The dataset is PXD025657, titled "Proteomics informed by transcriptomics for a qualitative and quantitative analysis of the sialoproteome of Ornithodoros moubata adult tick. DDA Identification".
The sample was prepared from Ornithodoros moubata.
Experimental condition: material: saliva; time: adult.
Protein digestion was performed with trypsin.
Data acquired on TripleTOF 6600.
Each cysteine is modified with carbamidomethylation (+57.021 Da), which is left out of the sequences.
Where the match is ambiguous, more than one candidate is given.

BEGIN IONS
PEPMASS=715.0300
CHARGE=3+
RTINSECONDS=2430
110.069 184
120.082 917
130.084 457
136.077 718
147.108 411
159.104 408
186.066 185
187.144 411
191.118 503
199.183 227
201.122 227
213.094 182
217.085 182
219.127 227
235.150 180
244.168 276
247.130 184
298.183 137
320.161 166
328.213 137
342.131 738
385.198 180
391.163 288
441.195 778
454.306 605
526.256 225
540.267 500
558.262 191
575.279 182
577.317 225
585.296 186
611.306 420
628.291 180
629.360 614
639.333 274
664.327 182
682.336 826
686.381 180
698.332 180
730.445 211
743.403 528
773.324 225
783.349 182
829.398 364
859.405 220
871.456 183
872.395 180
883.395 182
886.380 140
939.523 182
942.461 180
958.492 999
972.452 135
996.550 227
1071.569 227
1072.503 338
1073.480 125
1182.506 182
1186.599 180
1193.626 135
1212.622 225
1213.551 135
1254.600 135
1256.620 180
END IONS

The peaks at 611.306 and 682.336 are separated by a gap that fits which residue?
That is a gap of 71.030, so it matches alanine (A) (residue mass 71.037).

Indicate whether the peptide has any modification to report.
No, nothing to report.

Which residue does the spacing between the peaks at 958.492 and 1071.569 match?
The residue matching the gap of 113.077 is leucine or isoleucine (L/I), residue mass 113.084.

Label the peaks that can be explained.
120.082	imm(F)
201.122	internal IS
342.131	b3+
391.163	internal FQD
441.195	b4+
540.267	b5+
585.296	y11-NH3++
611.306	b6+
629.360	y6+
664.327	b7-H2O+
682.336	b7+
743.403	y7+
829.398	b8+
871.456	y8+
958.492	y9+
1071.569	y10+
1072.503	b10+
1186.599	y11+
1254.600	b12-H2O+

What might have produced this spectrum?
DPEVVAAFQDISQNPANLSK (prob. 0.99)

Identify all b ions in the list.
b3, b4, b5, b6, b7, b8 and b10.

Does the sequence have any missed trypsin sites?
None present.

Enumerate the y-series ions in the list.
y6, y7, y8, y9, y10 and y11.

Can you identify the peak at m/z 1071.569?
Peak m/z 1071.569 -> y10+: the last 10 residues (ISQNPANLSK), charge 1+.